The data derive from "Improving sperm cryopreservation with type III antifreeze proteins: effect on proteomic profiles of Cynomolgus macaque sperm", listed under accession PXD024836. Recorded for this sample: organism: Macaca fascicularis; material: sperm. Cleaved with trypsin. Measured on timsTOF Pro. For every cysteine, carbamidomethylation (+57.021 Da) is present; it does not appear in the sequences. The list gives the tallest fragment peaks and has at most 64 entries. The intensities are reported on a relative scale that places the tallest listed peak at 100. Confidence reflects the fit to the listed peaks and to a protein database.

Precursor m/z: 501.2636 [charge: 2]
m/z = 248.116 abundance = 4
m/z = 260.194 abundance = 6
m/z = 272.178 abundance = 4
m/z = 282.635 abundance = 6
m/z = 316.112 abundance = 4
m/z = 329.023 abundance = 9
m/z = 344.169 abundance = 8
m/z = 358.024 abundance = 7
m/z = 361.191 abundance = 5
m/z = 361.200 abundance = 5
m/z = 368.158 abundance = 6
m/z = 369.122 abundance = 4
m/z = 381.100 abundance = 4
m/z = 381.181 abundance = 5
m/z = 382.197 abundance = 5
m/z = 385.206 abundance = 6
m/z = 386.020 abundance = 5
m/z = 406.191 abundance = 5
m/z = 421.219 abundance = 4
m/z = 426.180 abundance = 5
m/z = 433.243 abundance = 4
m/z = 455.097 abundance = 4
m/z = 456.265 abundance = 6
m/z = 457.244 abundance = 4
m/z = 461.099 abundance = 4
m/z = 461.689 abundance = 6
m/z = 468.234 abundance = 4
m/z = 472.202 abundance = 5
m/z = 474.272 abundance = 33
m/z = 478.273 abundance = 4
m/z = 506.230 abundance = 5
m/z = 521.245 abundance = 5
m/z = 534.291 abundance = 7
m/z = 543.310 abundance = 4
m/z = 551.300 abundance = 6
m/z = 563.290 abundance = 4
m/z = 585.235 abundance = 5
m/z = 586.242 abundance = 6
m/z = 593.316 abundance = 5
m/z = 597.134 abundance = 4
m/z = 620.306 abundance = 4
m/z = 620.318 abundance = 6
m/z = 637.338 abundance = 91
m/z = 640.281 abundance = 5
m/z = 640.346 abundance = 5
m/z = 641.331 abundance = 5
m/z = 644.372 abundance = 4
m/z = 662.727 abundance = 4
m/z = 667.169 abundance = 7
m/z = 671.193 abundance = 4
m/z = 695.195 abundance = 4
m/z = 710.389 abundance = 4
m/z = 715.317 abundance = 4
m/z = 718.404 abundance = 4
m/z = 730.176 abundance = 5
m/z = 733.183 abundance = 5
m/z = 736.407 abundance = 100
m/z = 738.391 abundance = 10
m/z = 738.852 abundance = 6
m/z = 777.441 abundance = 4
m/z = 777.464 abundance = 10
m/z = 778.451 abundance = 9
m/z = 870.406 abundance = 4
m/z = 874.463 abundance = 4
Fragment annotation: 248.116 = b(3)-H2O, 344.169 = y(2)-NH3, 361.200 = y(2), 457.244 = y(7)-NH3^2, 620.318 = y(4)-NH3, 637.338 = y(4), 641.331 = b(6), 736.407 = y(5)
Interpretation: AGHVYLWR (80%)
Measured neutral mass: 1000.513 Da